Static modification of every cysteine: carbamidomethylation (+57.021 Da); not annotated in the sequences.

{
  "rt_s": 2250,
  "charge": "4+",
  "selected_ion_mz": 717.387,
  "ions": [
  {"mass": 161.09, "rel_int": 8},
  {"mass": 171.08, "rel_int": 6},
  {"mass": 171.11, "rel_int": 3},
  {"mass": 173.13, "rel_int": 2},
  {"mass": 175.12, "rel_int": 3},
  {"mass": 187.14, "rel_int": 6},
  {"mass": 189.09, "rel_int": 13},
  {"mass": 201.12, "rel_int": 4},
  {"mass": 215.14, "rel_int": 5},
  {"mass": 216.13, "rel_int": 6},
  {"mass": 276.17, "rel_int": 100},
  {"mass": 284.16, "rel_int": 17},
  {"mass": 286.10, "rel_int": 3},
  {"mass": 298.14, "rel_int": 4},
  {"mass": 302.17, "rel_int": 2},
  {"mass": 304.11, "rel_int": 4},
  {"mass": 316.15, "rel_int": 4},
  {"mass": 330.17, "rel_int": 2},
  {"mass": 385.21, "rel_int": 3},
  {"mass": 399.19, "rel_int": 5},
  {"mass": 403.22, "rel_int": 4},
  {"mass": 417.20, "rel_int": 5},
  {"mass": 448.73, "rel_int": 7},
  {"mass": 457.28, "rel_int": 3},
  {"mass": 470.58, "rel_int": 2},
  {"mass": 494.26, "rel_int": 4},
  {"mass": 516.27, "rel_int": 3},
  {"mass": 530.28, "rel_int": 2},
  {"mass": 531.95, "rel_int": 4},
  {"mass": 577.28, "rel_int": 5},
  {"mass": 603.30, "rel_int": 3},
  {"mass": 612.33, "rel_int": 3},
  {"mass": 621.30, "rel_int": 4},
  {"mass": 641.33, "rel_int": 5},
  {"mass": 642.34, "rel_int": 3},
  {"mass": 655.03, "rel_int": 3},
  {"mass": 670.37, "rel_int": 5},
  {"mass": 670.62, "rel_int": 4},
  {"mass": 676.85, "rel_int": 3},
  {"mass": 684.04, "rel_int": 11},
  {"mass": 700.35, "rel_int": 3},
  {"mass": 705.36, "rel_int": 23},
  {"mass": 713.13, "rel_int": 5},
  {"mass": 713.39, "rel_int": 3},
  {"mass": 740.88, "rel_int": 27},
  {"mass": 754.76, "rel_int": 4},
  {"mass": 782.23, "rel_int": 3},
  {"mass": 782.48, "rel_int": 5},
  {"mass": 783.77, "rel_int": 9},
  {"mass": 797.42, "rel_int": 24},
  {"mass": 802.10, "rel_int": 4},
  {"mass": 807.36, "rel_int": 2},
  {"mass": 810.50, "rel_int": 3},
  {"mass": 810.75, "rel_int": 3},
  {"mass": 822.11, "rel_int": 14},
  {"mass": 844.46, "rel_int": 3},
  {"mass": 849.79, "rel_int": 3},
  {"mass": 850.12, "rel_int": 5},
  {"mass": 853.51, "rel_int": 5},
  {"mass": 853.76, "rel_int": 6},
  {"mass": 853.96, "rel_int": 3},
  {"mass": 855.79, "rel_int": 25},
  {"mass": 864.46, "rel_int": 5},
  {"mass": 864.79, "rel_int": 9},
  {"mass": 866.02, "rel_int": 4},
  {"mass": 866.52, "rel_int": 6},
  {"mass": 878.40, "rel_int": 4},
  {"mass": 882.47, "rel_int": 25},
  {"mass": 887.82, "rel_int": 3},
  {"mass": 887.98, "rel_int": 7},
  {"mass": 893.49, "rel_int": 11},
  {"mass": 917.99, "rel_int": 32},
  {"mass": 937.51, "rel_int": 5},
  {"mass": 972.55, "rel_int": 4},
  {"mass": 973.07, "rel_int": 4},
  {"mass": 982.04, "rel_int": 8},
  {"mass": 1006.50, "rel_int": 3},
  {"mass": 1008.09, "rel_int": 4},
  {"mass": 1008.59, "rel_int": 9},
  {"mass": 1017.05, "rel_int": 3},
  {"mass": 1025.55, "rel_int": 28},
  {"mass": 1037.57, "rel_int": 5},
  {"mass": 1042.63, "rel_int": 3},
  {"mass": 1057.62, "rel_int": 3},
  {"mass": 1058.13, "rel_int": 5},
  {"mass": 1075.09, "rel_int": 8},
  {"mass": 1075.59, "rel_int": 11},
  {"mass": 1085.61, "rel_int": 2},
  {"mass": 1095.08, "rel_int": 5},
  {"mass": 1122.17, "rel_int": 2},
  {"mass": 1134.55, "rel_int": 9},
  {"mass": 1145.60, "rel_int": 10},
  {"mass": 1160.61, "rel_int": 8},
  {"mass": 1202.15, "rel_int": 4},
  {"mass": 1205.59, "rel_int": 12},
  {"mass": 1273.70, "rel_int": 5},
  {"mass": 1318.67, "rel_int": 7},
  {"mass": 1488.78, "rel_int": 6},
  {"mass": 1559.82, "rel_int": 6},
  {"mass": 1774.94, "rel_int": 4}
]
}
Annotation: 175.12: y1 +R; 276.17: y2 +T; 448.73: y7 2+; 577.28: y10 2+ +AGE; 641.33: y11 2+ +K; 676.85: y12 2+ +A; 705.36: y13 2+ +G; 470.58: y13 3+; 740.88: y14 2+ +A; 494.26: y14 3+; 797.42: y15 2+ +I; 531.95: y15 3+; 853.96: y16 2+ +I; 882.47: y17 2+ +G; 917.99: y18 2+ +A; 612.33: y18 3+; 982.04: y19 2+ +K; 655.03: y19 3+; 1025.55: y20 2+ +S; 684.04: y20 3+; 1075.09: y21 2+ +V; 754.76: y22 3+ +L; 783.77: y23 3+ +S; 822.11: y24 3+ +D; 855.79: y25 3+ +T; 893.49: y26 3+ +L; 670.37: y26 4+; 189.09: b2 +ST; 302.17: b3 +L; 403.22: b4 +T; 1160.61: b12; 1273.70: b13 +I; 864.46: b26 3+; 621.30: y5-H2O; 1017.05: y20-NH3 2+; 171.08: b2-H2O; 284.16: b3-H2O; 385.21: b4-H2O; 700.35: b7-H2O; 161.09: a2; 713.13: precursor-NH3 4+; 171.11: internal GI; 173.13: internal SL-CO; 187.14: internal TL-CO; 201.12: internal SL; 215.14: internal TL; 216.13: internal SK; 286.10: internal TDS-H2O; 298.14: internal DSL-H2O; 304.11: internal TDS; 316.15: internal DSL; 330.17: internal LTD; 417.20: internal LTDS; 670.62: y26 4+ iso1; 713.39: precursor-NH3 4+ iso1; 864.79: b26 3+ iso1; 1075.59: y21 2+ iso1
First choice: STLTDSLVSKAGIIAGAKAGETRFTDTR, firm
PTMs: none
Molecular formula: C122H208N36O43
Calculated mass: 2865.5196 Da
Backbone bonds with an ion: 20 of 27
From protein: Eukaryotic translation elongation factor 2 (eEF2, P13060)
Location: 33-60
Species: Drosophila melanogaster
Observed mass: 2865.519 Da
Order not fixed by the main ion series: S1-T2, A19-E21, T22-D26

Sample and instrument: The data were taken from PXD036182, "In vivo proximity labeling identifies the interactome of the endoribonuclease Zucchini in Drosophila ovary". The sample derives from Drosophila melanogaster. Conditions of this sample: material: ovary; genotype: transgenic Zucchini-TurboID; treatment: bait: Zucchini-TurboID; extract: streptavidin-enriched biotinylated peptides. Enzyme: trypsin. Acquired on Orbitrap Eclipse with HCD.